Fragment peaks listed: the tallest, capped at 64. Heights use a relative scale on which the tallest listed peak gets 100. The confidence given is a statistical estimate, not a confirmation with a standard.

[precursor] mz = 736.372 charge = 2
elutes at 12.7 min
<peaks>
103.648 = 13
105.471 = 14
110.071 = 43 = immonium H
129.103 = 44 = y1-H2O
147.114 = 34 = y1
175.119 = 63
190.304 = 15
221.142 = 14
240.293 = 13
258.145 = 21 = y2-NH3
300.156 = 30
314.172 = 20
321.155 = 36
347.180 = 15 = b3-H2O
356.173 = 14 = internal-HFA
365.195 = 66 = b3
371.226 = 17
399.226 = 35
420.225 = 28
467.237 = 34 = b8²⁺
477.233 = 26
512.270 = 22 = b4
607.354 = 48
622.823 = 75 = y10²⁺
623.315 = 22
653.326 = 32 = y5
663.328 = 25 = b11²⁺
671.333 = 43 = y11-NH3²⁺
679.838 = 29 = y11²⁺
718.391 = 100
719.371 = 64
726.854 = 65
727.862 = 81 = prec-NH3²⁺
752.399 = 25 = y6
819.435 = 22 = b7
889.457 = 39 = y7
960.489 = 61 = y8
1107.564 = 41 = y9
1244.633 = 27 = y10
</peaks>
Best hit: INHFAHVNYTQK
Match probability: 90%
Monoisotopic mass: 1470.7368 Da; Explained intensity: 56%; Cleavages seen: 9 of 11; Protein match: Xylulokinase (Celly_3094, F0RDG9); Precursor neutral mass: 1470.729 Da; Order not fixed by the main ion series: Y9-Q11

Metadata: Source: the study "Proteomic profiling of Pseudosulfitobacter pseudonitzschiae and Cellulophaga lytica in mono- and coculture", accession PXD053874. Species in the dataset: Cellulophaga lytica and Pseudosulfitobacter pseudonitzschiae. The sample: material: cells from agar colonies; medium: RMAR agar (1.2% agar). Peptides were generated by digestion with trypsin. These are HCD spectra acquired on Orbitrap Exploris 480.